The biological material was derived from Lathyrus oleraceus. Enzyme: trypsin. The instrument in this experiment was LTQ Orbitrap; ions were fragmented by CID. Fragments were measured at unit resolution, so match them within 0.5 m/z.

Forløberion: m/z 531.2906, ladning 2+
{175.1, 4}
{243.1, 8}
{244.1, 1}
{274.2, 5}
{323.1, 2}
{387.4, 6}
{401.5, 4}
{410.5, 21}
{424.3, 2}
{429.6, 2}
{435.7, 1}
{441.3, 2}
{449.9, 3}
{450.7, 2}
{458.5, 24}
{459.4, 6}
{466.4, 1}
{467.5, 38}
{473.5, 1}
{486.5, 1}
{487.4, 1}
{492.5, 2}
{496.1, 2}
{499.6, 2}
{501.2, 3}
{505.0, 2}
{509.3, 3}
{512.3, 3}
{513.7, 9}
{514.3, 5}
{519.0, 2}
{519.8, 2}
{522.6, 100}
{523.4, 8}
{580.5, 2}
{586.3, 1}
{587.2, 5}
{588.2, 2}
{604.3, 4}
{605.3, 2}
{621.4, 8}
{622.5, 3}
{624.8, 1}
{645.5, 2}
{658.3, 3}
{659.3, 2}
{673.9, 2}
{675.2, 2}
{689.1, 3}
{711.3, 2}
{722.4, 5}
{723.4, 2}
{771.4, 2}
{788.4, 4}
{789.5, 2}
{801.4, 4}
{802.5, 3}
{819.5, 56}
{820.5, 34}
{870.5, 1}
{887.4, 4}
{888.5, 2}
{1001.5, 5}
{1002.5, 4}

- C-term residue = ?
  R (arginine).

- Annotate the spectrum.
  175.1 = y1 | 274.2 = y2 | 387.4 = y3 | 458.5 = y4 | 621.4 = y5 | 722.4 = y6 | 819.5 = y7 | 410.5 = y7^2 | 467.5 = y8^2 | 243.1 = b3 | 788.4 = b8 | 887.4 = b9 | 801.4 = y7-18 | 424.3 = b5-17 | 587.2 = b6-17 | 658.3 = b7-17 | 522.6 = parent-18^2 | 459.4 = y4 13C | 588.2 = b6-17 13C | 622.5 = y5 13C | 659.3 = b7-17 13C | 723.4 = y6 13C | 789.5 = b8 13C | 820.5 = y7 13C | 888.5 = b9 13C

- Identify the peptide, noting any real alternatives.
  AGNPTYALVR (very high)

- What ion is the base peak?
  m/z 522.6 is identified as parent-18^2, representing the whole peptide after loss of water.

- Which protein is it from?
  Isoflavone reductase (IFR, P52576, Pisum sativum), residues 27 to 36; the same sequence is also encoded elsewhere (other genes: 1).

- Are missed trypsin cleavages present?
  The peptide contains none.